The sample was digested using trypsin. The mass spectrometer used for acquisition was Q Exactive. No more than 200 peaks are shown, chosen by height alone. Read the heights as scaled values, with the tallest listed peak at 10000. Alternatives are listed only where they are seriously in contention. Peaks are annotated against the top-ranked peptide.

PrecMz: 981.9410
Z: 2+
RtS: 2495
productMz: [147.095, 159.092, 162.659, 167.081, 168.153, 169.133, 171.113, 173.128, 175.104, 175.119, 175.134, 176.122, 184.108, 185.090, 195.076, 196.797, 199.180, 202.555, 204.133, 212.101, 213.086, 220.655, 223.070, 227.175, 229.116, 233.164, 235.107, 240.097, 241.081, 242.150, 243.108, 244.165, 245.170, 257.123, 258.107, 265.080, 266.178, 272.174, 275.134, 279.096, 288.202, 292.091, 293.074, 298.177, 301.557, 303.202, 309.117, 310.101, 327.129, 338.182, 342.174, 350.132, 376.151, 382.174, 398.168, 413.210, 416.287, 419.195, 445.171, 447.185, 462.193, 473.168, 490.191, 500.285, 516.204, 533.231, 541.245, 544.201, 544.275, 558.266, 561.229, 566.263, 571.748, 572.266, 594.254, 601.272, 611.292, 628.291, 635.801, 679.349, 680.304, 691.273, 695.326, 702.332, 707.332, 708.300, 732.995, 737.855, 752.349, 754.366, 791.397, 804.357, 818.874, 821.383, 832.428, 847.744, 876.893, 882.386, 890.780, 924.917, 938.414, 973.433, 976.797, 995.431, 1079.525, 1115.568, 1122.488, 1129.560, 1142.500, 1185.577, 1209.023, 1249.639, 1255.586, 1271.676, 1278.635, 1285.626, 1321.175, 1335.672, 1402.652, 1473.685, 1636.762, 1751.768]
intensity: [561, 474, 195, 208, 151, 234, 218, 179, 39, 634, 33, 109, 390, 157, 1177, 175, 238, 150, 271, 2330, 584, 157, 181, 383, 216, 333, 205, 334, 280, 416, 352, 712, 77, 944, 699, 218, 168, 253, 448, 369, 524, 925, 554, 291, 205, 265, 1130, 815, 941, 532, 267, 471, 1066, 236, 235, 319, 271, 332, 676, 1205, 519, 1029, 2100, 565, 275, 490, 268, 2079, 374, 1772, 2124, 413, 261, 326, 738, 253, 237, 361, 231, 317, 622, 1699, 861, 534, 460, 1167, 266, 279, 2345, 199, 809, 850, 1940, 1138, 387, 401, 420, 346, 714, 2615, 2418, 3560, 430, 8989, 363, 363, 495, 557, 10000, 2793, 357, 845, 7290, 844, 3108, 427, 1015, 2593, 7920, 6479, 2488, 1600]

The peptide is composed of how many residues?
17 residues.

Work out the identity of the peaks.
175.12 is y(1) +R | 338.18 is y(2) +Y | 558.27 is y(4) +GY | 695.33 is y(5) +H | 752.35 is y(6) +G | 938.41 is y(8) +GE | 995.43 is y(9) +G | 1142.50 is y(10) +F | 571.75 is y(10)^2 | 1255.59 is y(11) +L | 628.29 is y(11)^2 | 1402.65 is y(12) +F | 1473.69 is y(13) +A | 1636.76 is y(14) +Y | 818.87 is y(14)^2 | 1751.77 is y(15) +D | 924.92 is y(16)^2 +P | 212.10 is b(2) +NP | 327.13 is b(3) +D | 490.19 is b(4) +Y | 561.23 is b(5) +A | 708.30 is b(6) +F | 821.38 is b(7) +L | 541.25 is y(4)-NH3 | 195.08 is b(2)-NH3 | 309.12 is b(3)-H2O | 310.10 is b(3)-NH3 | 473.17 is b(4)-NH3 | 544.20 is b(5)-NH3 | 691.27 is b(6)-NH3 | 804.36 is b(7)-NH3 | 184.11 is a(2) | 533.23 is a(5) | 680.30 is a(6) | 973.43 is p-NH3^2 | 185.09 is internal PD-CO | 213.09 is internal PD | 235.11 is internal YA | 279.10 is internal DY | 350.13 is internal DYA | 376.15 is internal PDY | 382.17 is internal YAF | 447.19 is internal PDYA | 594.25 is internal PDYAF | 176.12 is y(1) M+1

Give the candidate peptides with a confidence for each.
NPDYAFLFGGEGHGYYR
Certainty: 0.99

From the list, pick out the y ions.
y1, y2, y4, y5, y6, y8, y9, y10, y11, y12, y13, y14, y15 and y16.

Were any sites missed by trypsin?
Missed sites: 0.

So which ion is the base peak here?
That's y(10) at m/z 1142.500, in other words the last 10 residues (FGGEGHGYYR), charge 1+.

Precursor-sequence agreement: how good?
Using the theoretical m/z of 981.9421, one obtains an error of -1.1 ppm.